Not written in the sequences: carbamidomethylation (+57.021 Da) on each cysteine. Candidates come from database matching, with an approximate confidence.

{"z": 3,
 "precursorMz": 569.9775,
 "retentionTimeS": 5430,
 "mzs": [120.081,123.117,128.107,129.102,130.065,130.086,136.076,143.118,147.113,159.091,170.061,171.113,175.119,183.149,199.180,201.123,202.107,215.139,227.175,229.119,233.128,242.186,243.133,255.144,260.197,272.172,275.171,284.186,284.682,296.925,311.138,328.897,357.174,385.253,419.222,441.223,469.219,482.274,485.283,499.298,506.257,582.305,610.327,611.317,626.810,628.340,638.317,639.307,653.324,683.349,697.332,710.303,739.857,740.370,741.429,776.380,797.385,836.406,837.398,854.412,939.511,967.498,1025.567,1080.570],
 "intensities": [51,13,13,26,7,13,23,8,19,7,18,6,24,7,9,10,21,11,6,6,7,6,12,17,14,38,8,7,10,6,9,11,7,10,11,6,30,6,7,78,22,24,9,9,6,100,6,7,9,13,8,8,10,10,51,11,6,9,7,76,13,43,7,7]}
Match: (ac)-AFAHITGGGLLENIPR (0.80)
Assignments: 120.081 -> imm. F | 143.118 -> internal GL-CO | 171.113 -> internal GL | 175.119 -> y1 | 199.180 -> internal LL-CO | 215.139 -> internal IT | 227.175 -> internal LL | 233.128 -> a2 | 243.133 -> internal LE | 255.144 -> y2-NH3 | 272.172 -> y2 | 357.174 -> internal LEN | 385.253 -> y3 | 441.223 -> a4 | 469.219 -> b4 | 482.274 -> y4-NH3 | 499.298 -> y4 | 582.305 -> b5 | 610.327 -> y5-H2O | 611.317 -> y5-NH3 | 628.340 -> y5 | 653.324 -> b13-H2O²⁺ | 683.349 -> b6 | 740.370 -> b7 | 741.429 -> y6 | 797.385 -> b8 | 836.406 -> b9-H2O | 854.412 -> b9 | 967.498 -> b10 | 1025.567 -> y10 | 1080.570 -> b11

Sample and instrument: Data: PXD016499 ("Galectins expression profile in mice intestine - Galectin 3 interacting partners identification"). Sample from Mus musculus. The sample: strain: C57BL/6; material: jejunum enterocytes. The proteins underwent trypsin digestion. How were the ions fragmented? By HCD.